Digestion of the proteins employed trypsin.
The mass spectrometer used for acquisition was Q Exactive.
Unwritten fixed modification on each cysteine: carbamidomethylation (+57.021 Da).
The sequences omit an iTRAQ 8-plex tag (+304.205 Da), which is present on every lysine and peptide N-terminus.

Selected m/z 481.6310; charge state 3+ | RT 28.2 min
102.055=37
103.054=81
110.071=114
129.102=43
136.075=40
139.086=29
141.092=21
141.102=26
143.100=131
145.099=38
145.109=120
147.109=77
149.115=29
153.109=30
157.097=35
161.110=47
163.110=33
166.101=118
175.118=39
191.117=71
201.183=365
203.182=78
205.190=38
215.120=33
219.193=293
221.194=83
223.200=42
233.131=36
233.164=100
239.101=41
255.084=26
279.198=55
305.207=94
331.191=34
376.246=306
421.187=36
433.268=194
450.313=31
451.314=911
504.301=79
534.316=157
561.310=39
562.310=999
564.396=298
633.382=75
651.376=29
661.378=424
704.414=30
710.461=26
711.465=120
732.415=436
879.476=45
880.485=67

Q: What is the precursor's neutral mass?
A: Evaluating 3 × (m/z − 1.00728) gives 1441.871 Da.

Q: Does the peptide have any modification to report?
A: No.

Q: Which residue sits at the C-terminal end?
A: It is lysine (K).

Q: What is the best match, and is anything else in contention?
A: AGEVAFIK (confidence 99%)

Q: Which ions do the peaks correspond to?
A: 102.055: E immonium | 305.207: intact tag | 376.246: b1 | 433.268: b2 | 451.314: y1 | 534.316: y7 2+ | 562.310: b3 | 564.396: y2 | 633.382: a4 | 661.378: b4 | 704.414: a5 | 711.465: y3 | 732.415: b5 | 879.476: b6

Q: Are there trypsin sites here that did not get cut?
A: None present.

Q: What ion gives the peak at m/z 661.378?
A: m/z 661.378 corresponds to b4, i.e. the first 4 residues (AGEV), charge 1+.